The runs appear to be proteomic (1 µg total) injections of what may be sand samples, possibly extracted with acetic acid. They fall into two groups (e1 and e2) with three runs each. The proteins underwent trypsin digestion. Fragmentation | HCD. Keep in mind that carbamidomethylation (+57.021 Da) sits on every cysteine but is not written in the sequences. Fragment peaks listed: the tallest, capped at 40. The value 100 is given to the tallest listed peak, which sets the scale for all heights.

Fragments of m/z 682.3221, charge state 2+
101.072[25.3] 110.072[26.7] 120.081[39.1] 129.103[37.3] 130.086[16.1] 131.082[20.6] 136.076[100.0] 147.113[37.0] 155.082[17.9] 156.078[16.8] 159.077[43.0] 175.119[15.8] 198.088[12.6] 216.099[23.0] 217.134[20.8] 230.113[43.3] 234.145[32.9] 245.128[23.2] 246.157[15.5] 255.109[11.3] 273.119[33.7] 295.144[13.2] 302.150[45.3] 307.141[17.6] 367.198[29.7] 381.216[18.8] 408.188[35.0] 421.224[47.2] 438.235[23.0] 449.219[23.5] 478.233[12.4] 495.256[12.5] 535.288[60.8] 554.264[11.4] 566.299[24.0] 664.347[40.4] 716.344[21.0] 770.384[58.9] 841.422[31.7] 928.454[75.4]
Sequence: TGGGYSAGFAQGYK [firm, 99%]
Modified residues: none | Chemical formula: C61H86N16O20 | Error: +6.8 ppm | Share of listed intensity explained: 53% | Order taken from the database: T1-G2, G8-F9, G12-Y13
Ion assignments:
101.072[25.3][immonium Q] 110.072[26.7][n/a] 120.081[39.1][immonium F] 129.103[37.3][y1-H2O] 130.086[16.1][y1-NH3] 131.082[20.6][a2] 136.076[100.0][immonium Y] 147.113[37.0][y1] 155.082[17.9][n/a] 156.078[16.8][n/a] 159.077[43.0][b2] 175.119[15.8][n/a] 198.088[12.6][b3-H2O] 216.099[23.0][b3] 217.134[20.8][n/a] 230.113[43.3][n/a] 234.145[32.9][n/a] 245.128[23.2][n/a] 246.157[15.5][n/a] 255.109[11.3][b4-H2O] 273.119[33.7][b4] 295.144[13.2][n/a] 302.150[45.3][n/a] 307.141[17.6][n/a] 367.198[29.7][y3] 381.216[18.8][n/a] 408.188[35.0][n/a] 421.224[47.2][n/a] 438.235[23.0][n/a] 449.219[23.5][n/a] 478.233[12.4][y4-NH3] 495.256[12.5][y4] 535.288[60.8][n/a] 554.264[11.4][n/a] 566.299[24.0][y5] 664.347[40.4][n/a] 716.344[21.0][n/a] 770.384[58.9][y7] 841.422[31.7][y8] 928.454[75.4][y9]